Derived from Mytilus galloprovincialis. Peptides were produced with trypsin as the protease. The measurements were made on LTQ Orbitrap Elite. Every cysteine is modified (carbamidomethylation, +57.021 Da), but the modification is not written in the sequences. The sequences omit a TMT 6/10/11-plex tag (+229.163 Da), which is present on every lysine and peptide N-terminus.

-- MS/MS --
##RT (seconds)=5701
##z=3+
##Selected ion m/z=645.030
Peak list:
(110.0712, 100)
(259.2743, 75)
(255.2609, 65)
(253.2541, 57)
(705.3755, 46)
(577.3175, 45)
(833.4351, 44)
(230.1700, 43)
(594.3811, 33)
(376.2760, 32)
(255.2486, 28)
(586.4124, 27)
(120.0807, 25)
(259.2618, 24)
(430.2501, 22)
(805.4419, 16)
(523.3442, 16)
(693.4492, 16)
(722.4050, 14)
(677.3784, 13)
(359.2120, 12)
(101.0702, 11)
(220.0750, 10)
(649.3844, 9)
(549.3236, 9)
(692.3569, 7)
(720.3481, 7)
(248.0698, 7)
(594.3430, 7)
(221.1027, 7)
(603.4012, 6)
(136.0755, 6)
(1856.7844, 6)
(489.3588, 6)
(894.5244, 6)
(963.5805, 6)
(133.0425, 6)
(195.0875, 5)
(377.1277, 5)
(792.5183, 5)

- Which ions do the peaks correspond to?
  - 376.2760: y1 +K
- 523.3442: y2 +F
- 594.3811: y3 +A
- 693.4492: y4 +V
- 792.5183: y5 +V
- 963.5805: y7 +GN
- 359.2120: b1 +E
- 430.2501: b2 +A
- 577.3175: b3 +F
- 705.3755: b4 +Q
- 833.4351: b5 +Q
- 549.3236: a3
- 677.3784: a4
- 805.4419: a5
- 195.0875: HG internal
- 101.0702: imm. Q
- 110.0712: imm. H
- 120.0807: imm. F
- 230.1700: intact tag

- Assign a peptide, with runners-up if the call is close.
  EAFQQHGNVVAFK
Confidence: confident

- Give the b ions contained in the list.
  b1, b2, b3, b4 and b5.

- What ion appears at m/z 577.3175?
  That's b3 at m/z 577.3175, in other words the first 3 residues (EAF), charge 1+.

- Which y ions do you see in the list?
  y1, y2, y3, y4, y5 and y7.